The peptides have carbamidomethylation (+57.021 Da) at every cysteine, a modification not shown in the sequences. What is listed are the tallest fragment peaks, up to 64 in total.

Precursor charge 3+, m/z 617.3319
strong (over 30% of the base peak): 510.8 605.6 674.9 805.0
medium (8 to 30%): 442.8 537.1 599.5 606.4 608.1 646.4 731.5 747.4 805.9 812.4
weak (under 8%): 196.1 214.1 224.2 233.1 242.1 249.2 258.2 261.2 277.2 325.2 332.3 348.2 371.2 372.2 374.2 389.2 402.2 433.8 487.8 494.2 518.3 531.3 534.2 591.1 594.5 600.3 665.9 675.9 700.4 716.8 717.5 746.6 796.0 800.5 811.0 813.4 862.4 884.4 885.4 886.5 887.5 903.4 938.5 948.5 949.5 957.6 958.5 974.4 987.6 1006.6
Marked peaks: {"518.3": "y3+", "747.4": "y5+", "374.2": "y5++", "884.4": "y6+", "442.8": "y6++", "510.8": "y7++", "674.9": "y11++", "805.0": "y13++", "537.1": "y13+++", "372.2": "b3-NH3+", "599.5": "b6-NH3+", "812.4": "b8-H2O+", "948.5": "b9-H2O+", "646.4": "y4+ or y10++", "731.5": "y12++ or b13-H2O++", "813.4": "b8-H2O+ 13C", "885.4": "y6+ 13C", "949.5": "b9-H2O+ 13C"}
Candidate: QIFLGGVDK(+8)HTQFWR(+10), very high
Calculated monoisotopic mass: 1848.9754 Da; Mass error: -0.8 ppm; Share of listed intensity explained: 48%; Protein: ADP/ATP translocase 3 (SLC25A6, P12236); Residues: 97-111; Species: Homo sapiens; Measured neutral mass: 1848.974 Da; Order taken from the database: Q1-I2, F3-L4, G5-D8, T11-Q12, F13-R15

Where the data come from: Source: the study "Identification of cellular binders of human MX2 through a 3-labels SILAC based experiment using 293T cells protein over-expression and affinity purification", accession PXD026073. Organism(s): Homo sapiens. Experimental condition: strain: 293T; material: cell lysate; extract: streptavidin affinity purification. The digesting enzyme was trypsin. Acquired on LTQ Orbitrap Velos. Fragments were measured at unit resolution, so match them within 0.5 m/z.